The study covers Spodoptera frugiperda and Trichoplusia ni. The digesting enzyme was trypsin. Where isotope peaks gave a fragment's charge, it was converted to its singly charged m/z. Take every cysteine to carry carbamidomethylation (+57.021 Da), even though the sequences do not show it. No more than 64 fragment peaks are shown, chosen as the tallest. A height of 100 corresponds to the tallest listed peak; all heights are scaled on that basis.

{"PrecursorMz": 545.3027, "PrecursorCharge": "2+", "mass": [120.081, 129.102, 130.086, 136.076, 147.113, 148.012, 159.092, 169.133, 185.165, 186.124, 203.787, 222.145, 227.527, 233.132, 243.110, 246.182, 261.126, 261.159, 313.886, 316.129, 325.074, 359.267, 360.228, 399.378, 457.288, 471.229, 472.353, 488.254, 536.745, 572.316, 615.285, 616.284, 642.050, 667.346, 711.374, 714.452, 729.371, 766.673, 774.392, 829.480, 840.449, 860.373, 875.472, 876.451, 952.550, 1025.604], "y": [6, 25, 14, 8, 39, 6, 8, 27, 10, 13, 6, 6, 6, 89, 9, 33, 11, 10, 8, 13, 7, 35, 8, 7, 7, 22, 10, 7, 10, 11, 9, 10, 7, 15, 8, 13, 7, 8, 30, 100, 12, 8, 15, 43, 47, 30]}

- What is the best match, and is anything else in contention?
  M(+15.99)IDNQIIVK (0.99)

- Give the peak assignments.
  829.480 (y7), 233.132 (a2), 147.113 (y1), 359.267 (y3), 246.182 (y2), 129.102 (y1-H2O), 667.346 (b6-CH4SO), 130.086 (y1-NH3), 714.452 (y6), 261.126 (b2), 472.353 (y4), 243.110 (internal NQ)